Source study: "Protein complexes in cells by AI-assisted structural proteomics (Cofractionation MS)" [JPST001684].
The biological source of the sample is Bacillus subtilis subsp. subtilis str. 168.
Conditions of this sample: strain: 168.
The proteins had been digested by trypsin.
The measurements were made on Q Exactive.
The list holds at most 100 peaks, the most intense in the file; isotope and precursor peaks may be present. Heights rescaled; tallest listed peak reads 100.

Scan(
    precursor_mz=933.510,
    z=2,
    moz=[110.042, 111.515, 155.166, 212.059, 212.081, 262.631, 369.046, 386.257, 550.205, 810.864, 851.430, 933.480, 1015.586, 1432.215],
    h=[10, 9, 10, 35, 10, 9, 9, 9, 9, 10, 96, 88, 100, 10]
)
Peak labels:
  1015.586 y8
  851.430 b7
Likeliest peptide: NYISM[+15.9949]ILEKLEVKNR
Est. probability: 60%